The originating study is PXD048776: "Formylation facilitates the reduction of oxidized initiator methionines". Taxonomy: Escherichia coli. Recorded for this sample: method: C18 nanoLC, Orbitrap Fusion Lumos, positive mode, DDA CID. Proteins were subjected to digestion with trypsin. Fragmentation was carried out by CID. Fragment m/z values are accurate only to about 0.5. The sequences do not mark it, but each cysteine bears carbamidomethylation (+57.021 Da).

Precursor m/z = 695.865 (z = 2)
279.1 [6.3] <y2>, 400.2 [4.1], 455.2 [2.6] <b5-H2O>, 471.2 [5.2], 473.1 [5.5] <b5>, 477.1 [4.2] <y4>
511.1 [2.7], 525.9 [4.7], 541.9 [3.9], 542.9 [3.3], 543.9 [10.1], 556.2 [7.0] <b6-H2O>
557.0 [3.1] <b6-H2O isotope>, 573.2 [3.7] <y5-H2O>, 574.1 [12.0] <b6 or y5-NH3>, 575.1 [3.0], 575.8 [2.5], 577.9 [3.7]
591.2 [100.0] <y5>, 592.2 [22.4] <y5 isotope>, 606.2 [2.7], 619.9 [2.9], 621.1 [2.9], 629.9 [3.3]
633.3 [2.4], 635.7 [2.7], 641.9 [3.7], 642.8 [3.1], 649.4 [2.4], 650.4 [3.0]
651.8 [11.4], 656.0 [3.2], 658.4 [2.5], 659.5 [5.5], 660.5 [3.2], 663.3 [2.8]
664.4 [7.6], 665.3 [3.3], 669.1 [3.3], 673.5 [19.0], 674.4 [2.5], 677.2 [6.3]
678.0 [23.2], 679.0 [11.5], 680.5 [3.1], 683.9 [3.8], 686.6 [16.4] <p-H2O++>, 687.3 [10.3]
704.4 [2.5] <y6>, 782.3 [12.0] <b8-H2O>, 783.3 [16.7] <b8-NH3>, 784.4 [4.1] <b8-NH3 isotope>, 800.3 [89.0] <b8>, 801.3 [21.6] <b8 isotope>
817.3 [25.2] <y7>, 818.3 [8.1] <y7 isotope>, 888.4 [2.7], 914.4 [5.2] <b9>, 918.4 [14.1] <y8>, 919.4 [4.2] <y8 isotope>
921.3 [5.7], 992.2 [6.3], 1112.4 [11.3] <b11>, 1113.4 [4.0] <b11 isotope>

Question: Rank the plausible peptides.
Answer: SANSLTLINPTPY
Certainty: 99%